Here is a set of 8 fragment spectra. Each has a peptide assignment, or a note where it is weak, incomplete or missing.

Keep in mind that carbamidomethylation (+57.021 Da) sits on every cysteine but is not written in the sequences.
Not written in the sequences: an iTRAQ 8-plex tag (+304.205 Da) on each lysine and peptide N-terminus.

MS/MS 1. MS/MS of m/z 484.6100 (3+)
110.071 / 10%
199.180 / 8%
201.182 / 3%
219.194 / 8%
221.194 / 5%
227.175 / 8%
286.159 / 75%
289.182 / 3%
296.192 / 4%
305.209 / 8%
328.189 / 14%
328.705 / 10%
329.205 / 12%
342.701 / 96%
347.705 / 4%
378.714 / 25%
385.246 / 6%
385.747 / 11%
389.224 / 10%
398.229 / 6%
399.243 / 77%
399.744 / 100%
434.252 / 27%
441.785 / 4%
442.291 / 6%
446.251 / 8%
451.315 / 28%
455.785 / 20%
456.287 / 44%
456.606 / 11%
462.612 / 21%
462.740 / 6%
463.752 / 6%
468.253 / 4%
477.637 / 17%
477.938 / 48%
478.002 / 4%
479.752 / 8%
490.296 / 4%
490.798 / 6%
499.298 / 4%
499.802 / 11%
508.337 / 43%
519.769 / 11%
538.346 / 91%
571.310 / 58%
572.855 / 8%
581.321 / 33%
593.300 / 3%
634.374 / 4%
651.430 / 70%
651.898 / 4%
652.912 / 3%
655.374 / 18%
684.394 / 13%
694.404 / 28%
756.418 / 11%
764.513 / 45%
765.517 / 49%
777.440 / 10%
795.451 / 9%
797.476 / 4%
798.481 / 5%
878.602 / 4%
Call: EFLTM[+15.9949]GK with an M+2 precursor
Certainty: 99%
Theoretical neutral mass: 1448.8159 Da
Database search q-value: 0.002
Order not fixed by the main ion series: none
Identified fragments: 451.315 = y1, 508.337 = y2, 655.374 = y3, 328.189 = y3^2, 756.418 = y4, 378.714 = y4^2, 434.252 = b1, 581.321 = b2, 694.404 = b3, 795.451 = b4, 296.192 = y3-64^2, 777.440 = b4-18, 462.612 = p-64^3, 477.938 = p-18^3, 305.209 = whole tag

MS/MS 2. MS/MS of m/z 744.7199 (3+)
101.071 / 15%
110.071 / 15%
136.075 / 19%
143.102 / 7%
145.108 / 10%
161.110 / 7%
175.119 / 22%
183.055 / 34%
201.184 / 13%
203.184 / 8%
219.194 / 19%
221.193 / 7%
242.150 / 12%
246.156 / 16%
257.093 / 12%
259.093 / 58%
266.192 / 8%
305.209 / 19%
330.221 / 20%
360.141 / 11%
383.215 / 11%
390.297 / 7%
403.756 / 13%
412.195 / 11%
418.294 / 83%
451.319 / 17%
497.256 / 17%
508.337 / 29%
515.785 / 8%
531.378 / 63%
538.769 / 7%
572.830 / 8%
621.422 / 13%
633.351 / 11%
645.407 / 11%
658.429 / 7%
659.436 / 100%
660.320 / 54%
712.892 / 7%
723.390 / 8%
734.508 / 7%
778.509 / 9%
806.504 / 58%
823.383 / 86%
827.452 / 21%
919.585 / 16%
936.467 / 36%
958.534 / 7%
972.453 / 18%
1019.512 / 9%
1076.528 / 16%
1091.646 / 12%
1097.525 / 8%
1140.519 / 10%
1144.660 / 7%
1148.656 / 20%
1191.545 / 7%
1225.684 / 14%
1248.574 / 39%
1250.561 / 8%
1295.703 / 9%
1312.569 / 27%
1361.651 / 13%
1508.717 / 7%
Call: IIQFLGDGM[+15.9949]IYYNHAR with an M+1 precursor
Certainty: 99%
Theoretical neutral mass: 2230.1512 Da
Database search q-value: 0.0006
Order not fixed by the main ion series: G6-D7
Identified fragments: 175.119 = y1, 246.156 = y2, 383.215 = y3, 497.256 = y4, 660.320 = y5, 823.383 = y6, 412.195 = y6^2, 936.467 = y7, 1140.519 = y9, 1312.569 = y11, 418.294 = b1, 531.378 = b2, 659.436 = b3, 806.504 = b4, 919.585 = b5, 1091.646 = b7, 1148.656 = b8, 1295.703 = b9, 1076.528 = y9-64, 1191.545 = y10-64, 1248.574 = y11-64, 1361.651 = y12-64, 1508.717 = y13-64, 390.297 = a1, 778.509 = a4, 242.150 = internal IQ, 101.071 = imm Q, 110.071 = imm H, 136.075 = imm Y, 305.209 = whole tag

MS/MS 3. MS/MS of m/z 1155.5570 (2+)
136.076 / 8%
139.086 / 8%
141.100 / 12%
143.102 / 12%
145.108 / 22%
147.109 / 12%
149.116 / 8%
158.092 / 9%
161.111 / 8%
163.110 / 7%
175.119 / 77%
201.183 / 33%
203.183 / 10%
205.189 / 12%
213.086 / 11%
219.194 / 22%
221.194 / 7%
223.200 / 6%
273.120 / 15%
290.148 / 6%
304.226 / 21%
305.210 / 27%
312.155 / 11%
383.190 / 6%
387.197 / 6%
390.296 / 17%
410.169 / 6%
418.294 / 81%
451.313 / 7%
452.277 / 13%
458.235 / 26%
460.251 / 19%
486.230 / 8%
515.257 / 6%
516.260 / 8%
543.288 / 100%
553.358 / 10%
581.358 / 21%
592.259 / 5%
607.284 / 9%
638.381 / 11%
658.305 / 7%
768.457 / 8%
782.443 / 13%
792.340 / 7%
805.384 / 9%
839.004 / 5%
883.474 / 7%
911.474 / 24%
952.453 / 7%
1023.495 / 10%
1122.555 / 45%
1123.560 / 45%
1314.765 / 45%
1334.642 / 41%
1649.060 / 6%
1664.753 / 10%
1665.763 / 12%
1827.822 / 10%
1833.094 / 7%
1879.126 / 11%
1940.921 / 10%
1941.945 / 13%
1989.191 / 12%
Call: LYGSGEPDVAFFDM[+15.9949]AVDR with an M+1 precursor
Certainty: 99%
Theoretical neutral mass: 2308.0989 Da
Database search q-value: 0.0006
Order not fixed by the main ion series: S4-G5, P7-D8, V9-D13, A15-V16
Identified fragments: 175.119 = y1, 290.148 = y2, 460.251 = y4, 607.284 = y5, 418.294 = b1, 581.358 = b2, 638.381 = b3, 782.443 = b5, 911.474 = b6, 1123.560 = b8, 158.092 = y1-17, 273.120 = y2-17, 543.288 = y5-64, 805.384 = y7-64, 952.453 = y8-64, 1023.495 = y9-64, 1122.555 = y10-64, 1334.642 = y12-64, 1664.753 = y16-64, 1827.822 = y17-64, 390.296 = a1, 553.358 = a2, 312.155 = internal PDV, 383.190 = internal PDVA, 410.169 = internal FFD, 136.076 = imm Y, 305.210 = whole tag, 1665.763 = y16-64 13C

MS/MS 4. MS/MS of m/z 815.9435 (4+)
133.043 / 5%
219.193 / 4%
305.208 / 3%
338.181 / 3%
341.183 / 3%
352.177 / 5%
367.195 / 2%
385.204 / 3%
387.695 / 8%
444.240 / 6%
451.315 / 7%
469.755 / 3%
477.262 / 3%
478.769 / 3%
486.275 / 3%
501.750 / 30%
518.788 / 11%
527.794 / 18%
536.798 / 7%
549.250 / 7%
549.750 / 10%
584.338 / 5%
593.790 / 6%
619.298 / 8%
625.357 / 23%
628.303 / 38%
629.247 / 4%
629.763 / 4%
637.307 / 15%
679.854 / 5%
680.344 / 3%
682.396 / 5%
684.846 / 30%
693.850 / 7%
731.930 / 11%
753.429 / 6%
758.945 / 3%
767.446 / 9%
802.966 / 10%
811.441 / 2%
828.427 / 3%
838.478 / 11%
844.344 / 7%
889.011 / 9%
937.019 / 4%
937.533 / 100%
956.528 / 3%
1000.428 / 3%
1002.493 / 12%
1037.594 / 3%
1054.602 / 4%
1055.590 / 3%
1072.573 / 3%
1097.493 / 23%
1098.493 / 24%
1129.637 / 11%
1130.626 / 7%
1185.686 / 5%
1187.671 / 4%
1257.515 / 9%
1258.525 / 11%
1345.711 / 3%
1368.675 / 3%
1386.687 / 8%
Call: NM[+15.9949]HALDPSSIPTAAAVEVSQDVVRK with an M+1 precursor
Certainty: 95%
Theoretical neutral mass: 3258.7492 Da
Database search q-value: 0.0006
Order not fixed by the main ion series: N1-H3, P7-S8, E17-R24
Identified fragments: 451.315 = y1, 682.396 = y9^2, 731.930 = y10^2, 767.446 = y11^2, 802.966 = y12^2, 838.478 = y13^2, 889.011 = y14^2, 937.533 = y15^2, 625.357 = y15^3, 1037.594 = y17^2, 1129.637 = y19^2, 753.429 = y19^3, 352.177 = b3^2, 387.695 = b4^2, 444.240 = b5^2, 1002.493 = b6, 501.750 = b6^2, 593.790 = b8^2, 637.307 = b9^2, 1386.687 = b10, 693.850 = b10^2, 828.427 = b13^2, 758.945 = y11-17^2, 628.303 = b9-18^2, 1368.675 = b10-18, 684.846 = b10-18^2, 811.441 = p-17^4, 341.183 = internal PTAA, 385.204 = internal PSSI

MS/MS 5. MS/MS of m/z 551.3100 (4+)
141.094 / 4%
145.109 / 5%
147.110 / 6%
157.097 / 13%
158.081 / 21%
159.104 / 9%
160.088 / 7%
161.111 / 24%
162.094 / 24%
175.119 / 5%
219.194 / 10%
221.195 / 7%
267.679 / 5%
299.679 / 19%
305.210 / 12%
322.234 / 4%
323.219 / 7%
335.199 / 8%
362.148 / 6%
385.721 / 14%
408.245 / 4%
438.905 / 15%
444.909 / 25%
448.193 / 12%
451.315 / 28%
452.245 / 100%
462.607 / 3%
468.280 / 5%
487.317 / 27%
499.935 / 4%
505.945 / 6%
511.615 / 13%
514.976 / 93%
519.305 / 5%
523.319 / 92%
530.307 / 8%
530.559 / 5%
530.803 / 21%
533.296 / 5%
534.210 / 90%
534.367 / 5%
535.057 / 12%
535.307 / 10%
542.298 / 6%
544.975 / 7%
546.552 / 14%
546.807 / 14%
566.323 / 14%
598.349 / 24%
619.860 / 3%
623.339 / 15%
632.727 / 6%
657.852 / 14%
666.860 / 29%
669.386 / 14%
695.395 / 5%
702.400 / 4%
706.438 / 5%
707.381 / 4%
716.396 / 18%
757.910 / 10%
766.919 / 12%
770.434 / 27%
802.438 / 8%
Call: YCKANSVTAM[+15.9949]K with an M+1 precursor
Certainty: 99%
Theoretical neutral mass: 2200.2112 Da
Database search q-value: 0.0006
Order not fixed by the main ion series: C2-K3
Identified fragments: 451.315 = y1, 598.349 = y2, 299.679 = y2^2, 669.386 = y3, 335.199 = y3^2, 770.434 = y4, 385.721 = y4^2, 468.280 = b1, 530.803 = b3^2, 566.323 = b4^2, 623.339 = b5^2, 666.860 = b6^2, 716.396 = b7^2, 766.919 = b8^2, 802.438 = b9^2, 267.679 = y2-64^2, 706.438 = y4-64, 657.852 = b6-18^2, 707.381 = b7-18^2, 757.910 = b8-18^2, 535.057 = p-64^4, 546.552 = p-18^4, 546.807 = p-17^4, 305.210 = whole tag, 535.307 = p-64^4 13C

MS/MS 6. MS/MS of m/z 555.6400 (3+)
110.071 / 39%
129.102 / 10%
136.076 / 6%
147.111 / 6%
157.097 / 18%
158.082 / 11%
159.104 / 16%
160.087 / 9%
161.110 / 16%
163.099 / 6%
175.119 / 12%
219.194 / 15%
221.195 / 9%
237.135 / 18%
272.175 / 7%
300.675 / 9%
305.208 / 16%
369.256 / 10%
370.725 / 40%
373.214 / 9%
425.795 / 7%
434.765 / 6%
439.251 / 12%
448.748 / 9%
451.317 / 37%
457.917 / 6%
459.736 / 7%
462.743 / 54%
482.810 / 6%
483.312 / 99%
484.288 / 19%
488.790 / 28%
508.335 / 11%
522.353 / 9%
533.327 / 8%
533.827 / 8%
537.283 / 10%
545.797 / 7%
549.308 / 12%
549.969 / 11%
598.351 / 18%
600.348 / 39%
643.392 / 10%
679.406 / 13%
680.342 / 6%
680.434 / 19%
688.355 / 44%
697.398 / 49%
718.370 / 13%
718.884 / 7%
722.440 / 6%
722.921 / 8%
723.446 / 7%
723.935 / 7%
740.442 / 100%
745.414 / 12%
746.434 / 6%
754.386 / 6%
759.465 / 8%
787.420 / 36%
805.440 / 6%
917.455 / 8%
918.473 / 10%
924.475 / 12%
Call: NGPDVHPGANLIR with an M+1 precursor
Certainty: 40%
Not ruled out: another sequence or form 60%
Identified fragments: 175.119 = y1, 643.392 = y6, 740.442 = y7, 370.725 = y7^2, 439.251 = y8^2, 488.790 = y9^2, 688.355 = b4, 787.420 = b5, 924.475 = b6, 462.743 = b6^2, 745.414 = b12^2, 680.342 = b11-17^2, 549.308 = p-18^3, 110.071 = imm H

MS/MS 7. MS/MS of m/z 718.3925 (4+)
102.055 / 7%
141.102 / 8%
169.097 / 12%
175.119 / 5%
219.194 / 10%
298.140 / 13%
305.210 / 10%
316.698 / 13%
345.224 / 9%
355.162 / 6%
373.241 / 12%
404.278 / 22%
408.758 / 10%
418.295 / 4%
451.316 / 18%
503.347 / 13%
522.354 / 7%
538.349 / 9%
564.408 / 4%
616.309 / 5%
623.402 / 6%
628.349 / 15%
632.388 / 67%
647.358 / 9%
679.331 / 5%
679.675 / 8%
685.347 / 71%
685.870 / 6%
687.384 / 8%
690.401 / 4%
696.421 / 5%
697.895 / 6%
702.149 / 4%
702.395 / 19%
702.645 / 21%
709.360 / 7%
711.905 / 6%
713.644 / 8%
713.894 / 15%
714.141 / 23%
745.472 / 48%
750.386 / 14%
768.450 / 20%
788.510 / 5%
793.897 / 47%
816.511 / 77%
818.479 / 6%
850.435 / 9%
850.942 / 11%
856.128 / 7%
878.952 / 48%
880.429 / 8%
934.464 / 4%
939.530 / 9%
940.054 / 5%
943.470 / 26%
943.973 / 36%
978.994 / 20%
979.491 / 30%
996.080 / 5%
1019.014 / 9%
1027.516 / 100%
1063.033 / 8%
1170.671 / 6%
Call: VVELAPAEGLSEDGRNQILNDAVR with an M+1 precursor
Certainty: 99%
Theoretical neutral mass: 2868.5248 Da
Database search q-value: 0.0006
Order not fixed by the main ion series: G14-I18, L19-D21, A22-V23
Identified fragments: 175.119 = y1, 345.224 = y3, 687.384 = y6, 628.349 = y11^2, 685.870 = y12^2, 750.386 = y13^2, 793.897 = y14^2, 850.435 = y15^2, 878.952 = y16^2, 943.470 = y17^2, 978.994 = y18^2, 1027.516 = y19^2, 685.347 = y19^3, 1063.033 = y20^2, 404.278 = b1, 503.347 = b2, 632.388 = b3, 745.472 = b4, 816.511 = b5, 1170.671 = b9, 934.464 = y17-18^2, 1019.014 = y19-17^2, 713.644 = p-18^4, 713.894 = p-17^4, 141.102 = internal AP-28, 169.097 = internal AP, 298.140 = internal PAE, 355.162 = internal PAEG, 102.055 = imm E, 305.210 = whole tag, 714.141 = p-17^4 13C, 850.942 = y15^2 13C, 943.973 = y17^2 13C, 979.491 = y18^2 13C

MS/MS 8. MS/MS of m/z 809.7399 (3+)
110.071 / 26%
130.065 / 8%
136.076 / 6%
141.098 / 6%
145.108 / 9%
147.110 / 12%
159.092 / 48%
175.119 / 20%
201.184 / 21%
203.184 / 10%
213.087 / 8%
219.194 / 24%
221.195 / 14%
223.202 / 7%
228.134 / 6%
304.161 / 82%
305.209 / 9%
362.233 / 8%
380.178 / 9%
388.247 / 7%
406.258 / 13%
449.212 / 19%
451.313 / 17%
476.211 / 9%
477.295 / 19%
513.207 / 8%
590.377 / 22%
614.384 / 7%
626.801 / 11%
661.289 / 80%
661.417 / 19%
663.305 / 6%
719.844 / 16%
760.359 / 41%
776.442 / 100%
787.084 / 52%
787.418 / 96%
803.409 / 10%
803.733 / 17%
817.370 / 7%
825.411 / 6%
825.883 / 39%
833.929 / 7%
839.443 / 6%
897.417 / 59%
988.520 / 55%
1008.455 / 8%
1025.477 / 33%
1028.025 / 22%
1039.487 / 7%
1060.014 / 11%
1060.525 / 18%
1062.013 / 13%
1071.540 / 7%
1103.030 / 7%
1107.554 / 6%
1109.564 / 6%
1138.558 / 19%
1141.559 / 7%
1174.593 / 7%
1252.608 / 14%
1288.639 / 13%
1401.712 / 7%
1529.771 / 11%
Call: TALADPDWNLQHVGQGDER with an M+1 precursor
Certainty: 99%
Theoretical neutral mass: 2425.1929 Da
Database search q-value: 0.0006
Order not fixed by the main ion series: P6-D7, G14-Q15, G16-D17
Identified fragments: 175.119 = y1, 304.161 = y2, 476.211 = y4, 661.289 = y6, 760.359 = y7, 897.417 = y8, 449.212 = y8^2, 1025.477 = y9, 1138.558 = y10, 1252.608 = y11, 626.801 = y11^2, 719.844 = y12^2, 825.883 = y14^2, 406.258 = b1, 477.295 = b2, 590.377 = b3, 661.417 = b4, 776.442 = b5, 988.520 = b7, 1174.593 = b8, 1288.639 = b9, 1401.712 = b10, 1529.771 = b11, 833.929 = b12^2, 1062.013 = b17^2, 1008.455 = y9-17, 817.370 = y14-17^2, 825.411 = b12-17^2, 803.409 = p-18^3, 803.733 = p-17^3, 213.087 = internal DP, 228.134 = internal NL, 513.207 = internal PDWN, 110.071 = imm H, 159.092 = imm W

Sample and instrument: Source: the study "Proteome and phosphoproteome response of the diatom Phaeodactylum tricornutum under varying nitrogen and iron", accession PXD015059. The sample was taken from Phaeodactylum tricornutum. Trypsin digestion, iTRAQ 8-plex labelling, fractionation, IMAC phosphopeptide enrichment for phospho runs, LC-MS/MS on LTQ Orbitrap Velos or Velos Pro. Protein digestion was performed with trypsin. What were the spectra measured on? LTQ Orbitrap Velos.